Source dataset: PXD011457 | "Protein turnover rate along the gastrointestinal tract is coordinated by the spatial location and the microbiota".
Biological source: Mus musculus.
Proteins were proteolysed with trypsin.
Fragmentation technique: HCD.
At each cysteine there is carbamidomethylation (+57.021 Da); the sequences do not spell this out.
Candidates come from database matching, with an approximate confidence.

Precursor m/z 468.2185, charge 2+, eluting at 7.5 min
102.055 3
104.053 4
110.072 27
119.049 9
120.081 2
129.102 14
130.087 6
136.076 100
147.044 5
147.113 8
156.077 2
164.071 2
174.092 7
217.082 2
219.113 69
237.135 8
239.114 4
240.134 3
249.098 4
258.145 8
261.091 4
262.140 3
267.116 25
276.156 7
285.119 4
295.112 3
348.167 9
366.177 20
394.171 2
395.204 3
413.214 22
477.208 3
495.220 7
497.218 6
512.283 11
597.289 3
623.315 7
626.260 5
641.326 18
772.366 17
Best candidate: YMEVHEK [firm]
Intensity explained: 72%
Bonds covered: 6 of 6
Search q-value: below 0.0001
Observed mass: 934.422 Da
Residues the ladder does not order: none
Explained peaks:
102.055 3 immonium E
104.053 4 immonium M
110.072 27 immonium H
119.049 9 n/a
120.081 2 n/a
129.102 14 y1-H2O
130.087 6 y1-NH3
136.076 100 immonium Y
147.044 5 n/a
147.113 8 y1
156.077 2 n/a
164.071 2 n/a
174.092 7 n/a
217.082 2 n/a
219.113 69 n/a
237.135 8 VH internal
239.114 4 n/a
240.134 3 n/a
249.098 4 n/a
258.145 8 y2-H2O
261.091 4 ME internal
262.140 3 n/a
267.116 25 a2
276.156 7 y2
285.119 4 n/a
295.112 3 b2
348.167 9 EVH-H2O internal
366.177 20 EVH internal
394.171 2 n/a
395.204 3 y3-H2O
413.214 22 y3
477.208 3 n/a
495.220 7 EVHE internal
497.218 6 MEVH internal
512.283 11 y4
597.289 3 n/a
623.315 7 y5-H2O
626.260 5 n/a
641.326 18 y5
772.366 17 y6